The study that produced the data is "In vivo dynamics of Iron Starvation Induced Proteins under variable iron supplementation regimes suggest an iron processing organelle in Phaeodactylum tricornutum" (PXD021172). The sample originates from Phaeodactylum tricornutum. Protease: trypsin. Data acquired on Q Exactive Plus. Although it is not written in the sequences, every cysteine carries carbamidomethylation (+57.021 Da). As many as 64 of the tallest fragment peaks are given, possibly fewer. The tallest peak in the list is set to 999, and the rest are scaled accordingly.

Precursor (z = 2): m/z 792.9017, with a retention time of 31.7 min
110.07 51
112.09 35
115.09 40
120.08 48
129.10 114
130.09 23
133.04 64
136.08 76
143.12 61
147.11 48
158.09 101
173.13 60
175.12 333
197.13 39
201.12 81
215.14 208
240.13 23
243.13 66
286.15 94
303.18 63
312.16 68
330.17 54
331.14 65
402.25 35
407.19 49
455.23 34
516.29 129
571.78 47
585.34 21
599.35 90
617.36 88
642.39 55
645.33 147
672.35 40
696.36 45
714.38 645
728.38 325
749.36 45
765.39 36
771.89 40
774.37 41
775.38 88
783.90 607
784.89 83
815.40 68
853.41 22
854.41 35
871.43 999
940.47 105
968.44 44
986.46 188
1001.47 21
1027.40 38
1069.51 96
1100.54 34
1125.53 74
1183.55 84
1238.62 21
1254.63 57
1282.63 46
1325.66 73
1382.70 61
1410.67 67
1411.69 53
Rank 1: EISLRDPEENVGAR
How sure: secure
Modifications: none | Formula: C65H109N21O25 | Intensity explained: 78% | Protein's organism: Phaeodactylum tricornutum | Neutral mass: 1583.789 Da | Stretches of unproven order: G12-A13
Ions assigned: 112.09 is imm(R-NH3); 158.09 is y1-NH3; 173.13 is int. IS-CO; 175.12 is y1; 201.12 is int. IS; 215.14 is a2; 243.13 is b2; 286.15 is y3-NH3; 303.18 is y3; 312.16 is b3-H2O; 330.17 is b3; 402.25 is y4; 516.29 is y5; 571.78 is y10++; 599.35 is b5; 645.33 is y6; 696.36 is b6-H2O; 714.38 is b6; 728.38 is y13++; 774.37 is y7; 783.90 is precursor-H2O++; 853.41 is y8-H2O; 854.41 is y8-NH3; 871.43 is y8; 940.47 is b8; 968.44 is y9-H2O; 986.46 is y9; 1069.51 is b9; 1125.53 is y10-NH3; 1183.55 is b10; 1238.62 is y11-NH3; 1254.63 is a11; 1282.63 is b11; 1325.66 is y12-NH3; 1382.70 is a13; 1410.67 is b13